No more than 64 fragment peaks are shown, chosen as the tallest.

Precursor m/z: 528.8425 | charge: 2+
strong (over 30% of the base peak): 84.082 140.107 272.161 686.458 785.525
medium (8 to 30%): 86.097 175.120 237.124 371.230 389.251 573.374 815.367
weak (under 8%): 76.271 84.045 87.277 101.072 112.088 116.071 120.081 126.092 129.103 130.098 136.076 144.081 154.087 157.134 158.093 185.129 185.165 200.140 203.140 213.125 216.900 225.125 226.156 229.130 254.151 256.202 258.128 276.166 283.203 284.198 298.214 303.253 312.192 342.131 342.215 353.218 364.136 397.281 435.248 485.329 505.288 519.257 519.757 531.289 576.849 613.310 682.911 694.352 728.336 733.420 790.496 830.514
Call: SK[+56.0262]VLK[+56.0262]LTR
How sure: 0.90
Other possibilities: none in contention
PTMs: propionylation on K2 and propionylation on K5 | Elemental formula: C48H89N13O13 | Monoisotopic mass: 1055.6703 Da | Precursor mass error: +0.2 ppm | Backbone bonds with an ion: 7 of 7 | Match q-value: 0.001 | Source protein: Ectonucleoside triphosphate diphosphohydrolase 6 (ENTPD6, O75354) | Species: Homo sapiens | Observed mass: 1055.670 Da | Residues whose order the peaks leave open: none
Fragment annotation:
Imm-L/I	86.097
Imm-R-NH3	112.088
y1-NH3	158.093
y1	175.120
b2-H2O	254.151
internal K[+56.0262]V-CO	256.202
b2	272.161
y2	276.166
internal K[+56.0262]V	284.198
internal LK[+56.0262]	298.214
b3-H2O	353.218
b3	371.230
y3	389.251
internal K[+56.0262]VL	397.281
y7++	485.329
y4	573.374
y5	686.458
y6	785.525

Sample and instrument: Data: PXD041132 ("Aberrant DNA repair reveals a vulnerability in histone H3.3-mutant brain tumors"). The sample was obtained from Homo sapiens. Experimental condition: strain: U2OS; material: cells (histone gel bands from total extract). The protease here was trypsin. The spectra come from Q Exactive HF, and fragmentation was by HCD.